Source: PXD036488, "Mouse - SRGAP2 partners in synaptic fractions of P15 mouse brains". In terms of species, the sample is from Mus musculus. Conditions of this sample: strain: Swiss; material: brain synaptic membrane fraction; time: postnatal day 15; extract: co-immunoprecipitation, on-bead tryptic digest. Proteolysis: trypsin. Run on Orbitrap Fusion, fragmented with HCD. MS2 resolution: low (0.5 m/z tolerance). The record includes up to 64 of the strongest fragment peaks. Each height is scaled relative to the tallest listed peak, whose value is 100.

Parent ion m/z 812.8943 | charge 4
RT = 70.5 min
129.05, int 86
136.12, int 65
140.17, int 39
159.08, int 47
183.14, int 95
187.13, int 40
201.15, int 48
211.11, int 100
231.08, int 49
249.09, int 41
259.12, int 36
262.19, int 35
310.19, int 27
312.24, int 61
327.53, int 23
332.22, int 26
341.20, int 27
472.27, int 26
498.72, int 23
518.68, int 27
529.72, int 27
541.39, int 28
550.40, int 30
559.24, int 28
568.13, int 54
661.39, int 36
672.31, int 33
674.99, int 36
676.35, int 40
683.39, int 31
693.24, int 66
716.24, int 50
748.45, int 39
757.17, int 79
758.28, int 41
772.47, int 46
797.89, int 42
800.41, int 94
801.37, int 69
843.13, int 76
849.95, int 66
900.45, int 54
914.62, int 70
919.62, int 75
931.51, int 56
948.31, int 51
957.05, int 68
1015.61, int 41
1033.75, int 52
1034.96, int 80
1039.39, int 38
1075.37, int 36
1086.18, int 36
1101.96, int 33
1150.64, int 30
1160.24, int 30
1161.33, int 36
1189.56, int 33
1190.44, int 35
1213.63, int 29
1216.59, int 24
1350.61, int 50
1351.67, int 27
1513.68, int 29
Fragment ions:
| m/z | ion |
|---|---|
| 262.19 | y(2) |
| 693.24 | y(6) |
| 919.62 | y(8) |
| 1350.61 | y(12) |
| 1513.68 | y(13) |
| 957.05 | y(17)++ |
| 472.27 | b(4) |
| 559.24 | b(5) |
| 672.31 | b(6) |
| 800.41 | b(7) |
| 931.51 | b(8) |
| 1189.56 | b(10) |
| 129.05 | y(1)-H2O |
| 341.20 | b(3)-H2O |
| 541.39 | b(5)-H2O |
| 136.12 | imm(Y) |
| 1351.67 | y(12) M+1 |
First choice: KETISLQMEEFNTAIYSNDDLLSSKEDK, probability 0.90
Chemical formula: C139H222N34O53S | Theoretical neutral mass: 3247.5442 Da | Precursor mass error: +1.2 ppm | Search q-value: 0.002 | Protein match: Reticulon-4 (Rtn4, Q99P72) | Protein positions: 801-828 | Protein's organism: Mus musculus | Observed mass: 3247.548 Da | Order not fixed by the main ion series: K1-I4, N12-I15, S17-D20, S23-E26, D27-K28